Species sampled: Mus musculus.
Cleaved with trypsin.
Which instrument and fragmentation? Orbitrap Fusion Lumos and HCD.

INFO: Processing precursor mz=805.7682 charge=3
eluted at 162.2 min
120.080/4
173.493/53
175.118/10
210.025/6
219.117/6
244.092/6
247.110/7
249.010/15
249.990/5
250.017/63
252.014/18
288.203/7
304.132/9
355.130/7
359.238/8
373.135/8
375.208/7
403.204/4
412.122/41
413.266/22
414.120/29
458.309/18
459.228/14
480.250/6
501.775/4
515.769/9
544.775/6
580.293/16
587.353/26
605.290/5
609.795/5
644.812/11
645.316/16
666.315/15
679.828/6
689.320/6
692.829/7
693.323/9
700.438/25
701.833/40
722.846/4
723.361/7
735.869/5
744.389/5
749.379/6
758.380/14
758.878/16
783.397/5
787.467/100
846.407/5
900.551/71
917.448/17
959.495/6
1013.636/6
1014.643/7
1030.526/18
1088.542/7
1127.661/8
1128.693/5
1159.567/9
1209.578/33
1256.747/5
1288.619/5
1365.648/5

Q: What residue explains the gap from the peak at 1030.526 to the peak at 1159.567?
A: The gap comes to 129.041. The residue that fits is glutamate (E), residue mass 129.043.

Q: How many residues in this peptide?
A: It has 22 residues.

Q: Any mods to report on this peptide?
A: None.

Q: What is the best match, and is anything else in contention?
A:
  APGPVHTQEIEENLLSLEVAIR | secure

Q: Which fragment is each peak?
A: {"y1": 175.12, "internal EN": 244.09, "y2": 288.20, "y3": 359.24, "internal EEN": 373.14, "y4": 458.31, "b9^2": 459.23, "b10^2": 515.77, "b11^2": 580.29, "y5": 587.35, "b12^2": 644.81, "b12^2 isotope": 645.32, "b13-H2O^2": 692.83, "b13-NH3^2": 693.32, "y6": 700.44, "b13^2": 701.83, "b14^2": 758.38, "b14^2 isotope": 758.88, "y7": 787.47, "y8": 900.55, "b9": 917.45, "y9": 1013.64, "y9 isotope": 1014.64, "b10": 1030.53, "b11": 1159.57, "b12": 1288.62}

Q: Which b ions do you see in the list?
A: b9, b10, b11, b12, b13 and b14.